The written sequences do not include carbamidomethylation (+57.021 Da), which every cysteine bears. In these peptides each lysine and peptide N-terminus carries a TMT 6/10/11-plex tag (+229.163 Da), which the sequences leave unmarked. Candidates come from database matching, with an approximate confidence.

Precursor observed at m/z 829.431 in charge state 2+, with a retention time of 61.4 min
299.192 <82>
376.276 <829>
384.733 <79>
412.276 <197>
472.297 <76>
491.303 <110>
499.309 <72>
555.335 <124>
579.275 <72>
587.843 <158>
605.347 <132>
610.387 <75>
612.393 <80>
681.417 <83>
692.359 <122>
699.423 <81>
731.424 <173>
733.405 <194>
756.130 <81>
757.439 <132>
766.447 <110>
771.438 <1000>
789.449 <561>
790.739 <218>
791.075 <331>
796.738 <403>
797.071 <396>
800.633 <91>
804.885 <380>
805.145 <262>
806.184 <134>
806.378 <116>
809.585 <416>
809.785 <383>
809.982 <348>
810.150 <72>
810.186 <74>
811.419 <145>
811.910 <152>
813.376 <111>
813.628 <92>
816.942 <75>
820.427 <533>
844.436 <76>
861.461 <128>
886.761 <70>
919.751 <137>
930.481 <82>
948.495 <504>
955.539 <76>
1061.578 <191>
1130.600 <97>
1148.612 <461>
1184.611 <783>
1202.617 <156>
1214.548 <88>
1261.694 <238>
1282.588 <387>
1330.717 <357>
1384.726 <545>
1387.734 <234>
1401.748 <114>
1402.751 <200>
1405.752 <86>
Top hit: S(ph)ISLSQQNDK - very high, 99%
Mods: phosphorylation on S1; Elemental formula: C61[13C]8H119N16[15N]2O26P; Share of listed intensity explained: 38%; Species: Plasmodium falciparum
Peak assignments: 376.276 [y1+] | 491.303 [y2+] | 605.347 [y3+] | 733.405 [y4+] | 861.461 [y5+] | 948.495 [y6+] | 1061.578 [y7+] | 1148.612 [y8+] | 1261.694 [y9+] | 1282.588 [b9+] | 844.436 [y5-NH3+] | 930.481 [y6-H2O+] | 1130.600 [y8-H2O+] | 412.276 [b2-H3PO4+] | 499.309 [b3-H3PO4+] | 579.275 [b3-H2O+] | 612.393 [b4-H3PO4+] | 692.359 [b4-H2O+] | 699.423 [b5-H3PO4+] | 955.539 [b7-H3PO4+] | 1184.611 [b9-H3PO4+] | 820.427 [parent-H2O++]

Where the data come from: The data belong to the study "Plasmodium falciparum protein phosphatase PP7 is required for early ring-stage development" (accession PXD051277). This sample is of Plasmodium falciparum 3D7 origin. Recorded for this sample: strain: 3D7 DiCre PP7-HA:loxP; material: schizonts (saponin-lysed parasite pellet); medium: RPMI 1640 with Albumax II in human erythrocytes; extract: SMOAC phosphopeptide enrichment, basic reversed-phase fractionation; tmt channels: vehicle (DMSO) vs rapamycin-induced PP7 disruption, 5 each; fraction: fraction 4. Enzymatic digestion was performed using trypsin. Mass spectrometer: Orbitrap Eclipse. Fragmentation method: CID.